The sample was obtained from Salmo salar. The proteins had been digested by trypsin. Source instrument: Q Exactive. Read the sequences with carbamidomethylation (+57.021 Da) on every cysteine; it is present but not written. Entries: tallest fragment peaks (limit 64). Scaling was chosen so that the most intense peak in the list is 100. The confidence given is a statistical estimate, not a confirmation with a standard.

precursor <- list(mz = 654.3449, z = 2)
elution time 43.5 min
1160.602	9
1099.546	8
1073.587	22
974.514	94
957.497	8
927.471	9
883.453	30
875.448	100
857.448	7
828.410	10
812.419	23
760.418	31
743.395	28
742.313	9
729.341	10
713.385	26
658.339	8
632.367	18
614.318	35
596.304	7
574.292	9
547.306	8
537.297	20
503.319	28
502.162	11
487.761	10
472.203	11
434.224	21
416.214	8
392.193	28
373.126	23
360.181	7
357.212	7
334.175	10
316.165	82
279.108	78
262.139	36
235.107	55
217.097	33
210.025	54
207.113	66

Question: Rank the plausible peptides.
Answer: FSVVDQEKIDK
Confidence: confident, 99%

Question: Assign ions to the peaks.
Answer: y7 (875.448), y8 (974.514), b3-H2O (316.165), a2 (207.113), b2 (235.107), y2 (262.139), b2-H2O (217.097), y6 (760.418), y6-NH3 (743.395), y4 (503.319), y9 (1073.587), y9^2 (537.297), y5 (632.367), internal VDQE (472.203), y8^2 (487.761), b3 (334.175), y10 (1160.602), y8-NH3 (957.497), y3-H2O (357.212)